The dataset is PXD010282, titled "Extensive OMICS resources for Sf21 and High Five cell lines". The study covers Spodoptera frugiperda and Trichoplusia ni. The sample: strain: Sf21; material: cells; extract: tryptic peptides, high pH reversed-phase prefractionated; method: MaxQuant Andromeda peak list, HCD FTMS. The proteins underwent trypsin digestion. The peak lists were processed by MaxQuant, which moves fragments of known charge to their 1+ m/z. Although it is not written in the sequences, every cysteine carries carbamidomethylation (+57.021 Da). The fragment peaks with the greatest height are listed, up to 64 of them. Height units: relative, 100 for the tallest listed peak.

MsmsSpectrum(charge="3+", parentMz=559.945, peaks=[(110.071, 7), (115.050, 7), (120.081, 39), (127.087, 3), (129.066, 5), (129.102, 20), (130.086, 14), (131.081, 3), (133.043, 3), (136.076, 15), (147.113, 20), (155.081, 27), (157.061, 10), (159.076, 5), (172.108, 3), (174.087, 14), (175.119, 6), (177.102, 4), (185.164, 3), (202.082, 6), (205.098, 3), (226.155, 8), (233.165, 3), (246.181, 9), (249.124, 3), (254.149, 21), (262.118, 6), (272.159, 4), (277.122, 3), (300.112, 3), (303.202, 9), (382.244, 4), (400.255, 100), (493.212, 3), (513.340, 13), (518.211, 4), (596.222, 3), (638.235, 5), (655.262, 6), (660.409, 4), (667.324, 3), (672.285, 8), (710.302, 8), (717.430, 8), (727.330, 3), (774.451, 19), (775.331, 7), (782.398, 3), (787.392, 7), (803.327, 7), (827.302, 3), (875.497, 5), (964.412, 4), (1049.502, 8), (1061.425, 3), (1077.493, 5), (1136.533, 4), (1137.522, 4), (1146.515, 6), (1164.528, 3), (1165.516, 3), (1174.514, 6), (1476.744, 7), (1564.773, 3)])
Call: NSCRPGMTGGFLPGVK
Reliability: high, 99%
Chemical formula: C71H116N22O21S2; Share of listed intensity explained: 73%; Backbone bonds with an ion: 13 of 15; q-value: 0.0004; Observed mass: 1676.813 Da; Residues whose order the peaks leave open: C3-R4, P5-G6
Peak assignments: 400.255 is y4, 120.081 is imm F, 155.081 is internal PG, 254.149 is internal PGV, 129.102 is y1-H2O, 147.113 is y1, 774.451 is y8, 174.087 is a2, 130.086 is y1-NH3, 513.340 is y5, 246.181 is y2, 303.202 is y3, 717.430 is y7, 672.285 is b6, 775.331 is a7, 1476.744 is y14, 803.327 is b7, 115.050 is internal GG, 262.118 is internal GGF, 655.262 is b6-NH3, 202.082 is b2, 875.497 is y9, 159.076 is internal TG, 382.244 is y4-H2O, 177.102 is internal GF-CO, 660.409 is y6, 518.211 is b4, 133.043 is imm C(cam), 127.087 is internal PG-CO, 131.081 is internal TG-CO, 782.398 is y15++, 205.098 is internal GF